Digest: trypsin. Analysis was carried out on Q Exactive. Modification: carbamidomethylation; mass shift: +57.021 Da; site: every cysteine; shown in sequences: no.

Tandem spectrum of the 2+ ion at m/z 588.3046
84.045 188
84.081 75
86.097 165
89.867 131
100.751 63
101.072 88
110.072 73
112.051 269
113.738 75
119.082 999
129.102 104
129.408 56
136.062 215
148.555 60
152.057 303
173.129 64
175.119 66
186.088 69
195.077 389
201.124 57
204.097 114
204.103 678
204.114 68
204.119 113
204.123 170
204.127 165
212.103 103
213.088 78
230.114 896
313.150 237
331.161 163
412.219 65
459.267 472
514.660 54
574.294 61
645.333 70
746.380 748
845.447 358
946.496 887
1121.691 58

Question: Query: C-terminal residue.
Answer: R, arginine.

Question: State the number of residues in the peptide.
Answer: Its length is 11 residues.

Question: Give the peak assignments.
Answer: 84.045 imm Q-NH3; 86.097 imm L/I; 101.072 imm Q; 173.129 internal TV-CO; 175.119 y1; 201.124 internal TV; 212.103 b2-H2O; 213.088 b2-NH3; 230.114 b2; 313.150 b3-H2O; 331.161 b3; 412.219 b4-H2O; 459.267 y4; 574.294 y5; 645.333 y6; 746.380 y7; 845.447 y8; 946.496 y9

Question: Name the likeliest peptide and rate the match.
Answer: TQTVTADNGIR, 99%

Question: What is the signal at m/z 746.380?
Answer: m/z 746.380 is y7: the last 7 residues (TADNGIR), charge 1+.